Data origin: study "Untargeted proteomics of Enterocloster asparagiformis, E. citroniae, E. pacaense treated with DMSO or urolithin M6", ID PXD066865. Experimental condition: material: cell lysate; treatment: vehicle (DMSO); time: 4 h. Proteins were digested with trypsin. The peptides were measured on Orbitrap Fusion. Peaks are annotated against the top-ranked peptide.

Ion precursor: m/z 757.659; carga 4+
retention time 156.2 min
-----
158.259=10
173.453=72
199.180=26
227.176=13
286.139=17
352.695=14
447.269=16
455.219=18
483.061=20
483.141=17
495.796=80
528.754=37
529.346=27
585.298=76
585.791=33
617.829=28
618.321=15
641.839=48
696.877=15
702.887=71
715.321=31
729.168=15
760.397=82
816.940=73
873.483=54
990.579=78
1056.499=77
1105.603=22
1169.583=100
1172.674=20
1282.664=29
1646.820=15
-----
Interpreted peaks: 199.180 is LI-CO internal, 227.176 is LI internal, 286.139 is LDG internal, 447.269 is y8 2+, 455.219 is b9 2+, 495.796 is y9 2+, 528.754 is b10 2+, 529.346 is y5, 585.298 is b11 2+, 617.829 is y11 2+, 641.839 is b12 2+, 702.887 is y13 2+, 715.321 is b7, 760.397 is y14 2+, 816.940 is y15 2+, 873.483 is y16 2+, 990.579 is y9, 1056.499 is b10, 1105.603 is y10, 1169.583 is b11, 1282.664 is b12
Assignment: AAEEKGEPPFLILLDGIEDPHNLGAIIR
Confidence in the match: fairly high
Chemical formula: C137H219N35O42
Calculated mass: 3026.6077 Da
Explained intensity: 80%
Neutral mass: 3026.607 Da
Stretches of unproven order: A1-E7, G16-I17, H21-L23, G24-R28